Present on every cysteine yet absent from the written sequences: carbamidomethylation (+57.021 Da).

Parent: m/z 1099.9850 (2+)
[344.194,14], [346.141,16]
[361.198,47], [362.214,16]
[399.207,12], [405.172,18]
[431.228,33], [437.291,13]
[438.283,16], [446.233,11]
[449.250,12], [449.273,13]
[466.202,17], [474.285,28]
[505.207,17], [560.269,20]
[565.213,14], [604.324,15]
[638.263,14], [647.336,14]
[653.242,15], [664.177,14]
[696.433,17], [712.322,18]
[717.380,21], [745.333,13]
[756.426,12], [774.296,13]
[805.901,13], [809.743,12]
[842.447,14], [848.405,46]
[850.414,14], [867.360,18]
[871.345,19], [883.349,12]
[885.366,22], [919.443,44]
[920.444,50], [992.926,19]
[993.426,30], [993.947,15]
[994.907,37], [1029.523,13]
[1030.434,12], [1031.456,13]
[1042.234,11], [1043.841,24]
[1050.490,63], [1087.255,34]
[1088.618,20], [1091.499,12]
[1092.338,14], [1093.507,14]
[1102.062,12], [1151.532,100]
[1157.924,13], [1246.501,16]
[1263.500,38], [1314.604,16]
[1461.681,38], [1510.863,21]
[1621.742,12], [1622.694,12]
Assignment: TIFSECFYTMAMNELWR
Est. probability: 99%
Other candidates: n/a
Calculated mass: 2197.9635 Da
Neutral mass: 2197.955 Da
Residues the ladder does not order: T1-I2, S4-C6, N13-E14, W16-R17
Peak annotations:
  344.194 b(3)-H2O
  361.198 y(2)
  362.214 b(3)
  431.228 b(4)-H2O
  474.285 y(3)
  560.269 b(5)-H2O
  717.380 y(5)
  848.405 y(6)
  867.360 b(7)-H2O
  885.366 b(7)
  919.443 y(7)
  920.444 y(7) 13C
  992.926 y(15) 2+
  993.426 y(15) 2+ 13C
  1030.434 b(8)-H2O
  1050.490 y(8)
  1151.532 y(9)
  1314.604 y(10)
  1461.681 y(11)

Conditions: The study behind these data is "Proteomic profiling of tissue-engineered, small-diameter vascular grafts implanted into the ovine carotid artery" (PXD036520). Sample source (organism): Ovis aries. The protease here was trypsin. Run on timsTOF Pro.